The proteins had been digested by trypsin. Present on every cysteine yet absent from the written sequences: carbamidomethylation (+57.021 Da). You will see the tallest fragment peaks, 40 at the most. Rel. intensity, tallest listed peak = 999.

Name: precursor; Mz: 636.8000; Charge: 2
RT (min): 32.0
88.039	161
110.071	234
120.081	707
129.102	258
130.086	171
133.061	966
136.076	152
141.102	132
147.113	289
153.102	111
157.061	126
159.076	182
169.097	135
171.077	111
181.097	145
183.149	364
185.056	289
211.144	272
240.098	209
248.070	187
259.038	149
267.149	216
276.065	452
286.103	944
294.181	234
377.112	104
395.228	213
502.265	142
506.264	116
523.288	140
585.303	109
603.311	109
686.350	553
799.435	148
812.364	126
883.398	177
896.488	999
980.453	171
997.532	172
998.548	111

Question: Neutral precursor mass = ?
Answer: Using (m/z − 1.00728) × 2, the mass is 1271.585 Da.

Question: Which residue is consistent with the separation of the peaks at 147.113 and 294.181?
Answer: The observed gap, 147.068, agrees with the residue mass of phenylalanine (F), 147.068.

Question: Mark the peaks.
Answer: 88.04 = a(1); 120.08 = Imm-F; 129.10 = y(1)-H2O; 130.09 = y(1)-NH3; 136.08 = Imm-Y; 147.11 = y(1); 183.15 = internal-PI-CO; 211.14 = internal-PI; 248.07 = a(2); 276.07 = b(2); 294.18 = y(2); 377.11 = b(3); 395.23 = y(3); 502.27 = internal-PIYQ; 506.26 = y(4)-NH3; 523.29 = y(4); 603.31 = internal-PIYQT; 686.35 = y(5); 799.44 = y(6); 896.49 = y(7); 997.53 = y(8)

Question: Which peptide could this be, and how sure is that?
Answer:
  DCTPIYQTFK [99%]